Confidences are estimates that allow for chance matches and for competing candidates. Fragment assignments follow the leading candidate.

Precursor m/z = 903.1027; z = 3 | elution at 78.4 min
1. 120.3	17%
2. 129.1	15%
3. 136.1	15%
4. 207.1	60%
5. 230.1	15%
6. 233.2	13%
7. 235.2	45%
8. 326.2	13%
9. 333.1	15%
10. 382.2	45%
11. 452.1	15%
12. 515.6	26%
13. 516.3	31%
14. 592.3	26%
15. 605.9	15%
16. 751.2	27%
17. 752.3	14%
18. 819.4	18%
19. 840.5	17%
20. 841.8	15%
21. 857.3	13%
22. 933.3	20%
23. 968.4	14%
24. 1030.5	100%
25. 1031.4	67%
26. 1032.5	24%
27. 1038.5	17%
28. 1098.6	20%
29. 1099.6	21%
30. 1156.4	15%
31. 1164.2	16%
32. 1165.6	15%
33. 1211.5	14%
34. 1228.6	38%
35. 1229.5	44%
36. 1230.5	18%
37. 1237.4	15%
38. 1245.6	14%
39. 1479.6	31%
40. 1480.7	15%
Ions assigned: 333.1 [y3 +ASR], 592.3 [y5 +QM], 819.4 [y7 +NI], 933.3 [y8 +N], 1030.5 [y9 +P], 515.6 [y9 2+], 1228.6 [y11 +PT], 840.5 [y15 2+], 1237.4 [y21 2+], 235.2 [b2 +SF], 382.2 [b3 +F], 1165.6 [b9], 1479.6 [b12 +QAD], 605.9 [y11-H2O 2+], 207.1 [a2], 136.1 [Imm-Y], 1031.4 [y9 isotope], 1480.7 [b12 isotope]
Putative IDs: {"SFFLQEYLHQADPTPNNIQMASR": 0.99}
Modified residues: none
Share of listed intensity explained: 59%
Bonds covered: 10 of 22
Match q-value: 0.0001

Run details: The sample comes from Xenopus laevis. Recorded for this sample: material: egg extract; extract: biotinylated H3.3 N-terminal tail peptide pull-down, streptavidin beads. The proteins were cleaved with trypsin. Instrument used: Orbitrap Fusion. Fragmentation used: HCD. Low-resolution MS/MS; allow 0.5 m/z on fragment masses.